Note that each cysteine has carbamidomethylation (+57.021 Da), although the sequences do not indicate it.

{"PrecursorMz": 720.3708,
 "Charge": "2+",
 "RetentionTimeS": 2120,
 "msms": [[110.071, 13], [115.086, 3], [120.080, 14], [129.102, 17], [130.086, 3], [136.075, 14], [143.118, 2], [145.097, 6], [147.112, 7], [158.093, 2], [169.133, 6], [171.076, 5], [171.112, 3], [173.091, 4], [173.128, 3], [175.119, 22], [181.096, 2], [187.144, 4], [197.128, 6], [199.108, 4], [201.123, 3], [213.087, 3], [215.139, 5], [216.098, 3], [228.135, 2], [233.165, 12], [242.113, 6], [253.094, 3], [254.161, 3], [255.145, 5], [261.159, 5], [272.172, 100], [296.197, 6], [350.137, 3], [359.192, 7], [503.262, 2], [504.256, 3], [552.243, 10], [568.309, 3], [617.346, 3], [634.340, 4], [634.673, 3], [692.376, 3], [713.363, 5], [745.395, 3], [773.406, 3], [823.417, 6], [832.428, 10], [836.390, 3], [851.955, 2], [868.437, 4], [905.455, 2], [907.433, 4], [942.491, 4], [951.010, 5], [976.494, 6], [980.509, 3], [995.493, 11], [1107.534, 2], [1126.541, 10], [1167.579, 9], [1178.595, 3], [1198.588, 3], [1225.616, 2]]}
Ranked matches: {"LTVMYSQINGASR": "99%"}
Modified residues: none
Molecular formula: C61H102N18O20S
Calculated mass: 1438.7238 Da
Precursor error: +2.2 ppm
Explained intensity: 27%
Bonds covered: 10 of 12
Protein's organism: Homo sapiens
Residues whose order the peaks leave open: L1-T2, N9-G10
Assignments:
immonium Y 136.075
y1-NH3+ 158.093
y1+ 175.119
a2+ 187.144
b2-H2O+ 197.128
b2+ 215.139
GAS internal 216.098
b3-H2O+ 296.197
y5+ 504.256
y6+ 617.346
y7+ 745.395
b7+ 823.417
y8+ 832.428
y9+ 995.493
b10+ 1107.534
y10+ 1126.541
b11+ 1178.595
y11+ 1225.616

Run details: The origin of the sample is Homo sapiens. Conditions of this sample: strain: HEK293T; material: cells; genotype: overexpression of Flag-tagged Amuc_2172; treatment: bait: Flag-Amuc_2172; extract: anti-Flag immunoprecipitation. Digestion enzyme: trypsin. MS instrument: Orbitrap Fusion Lumos | fragmentation: HCD.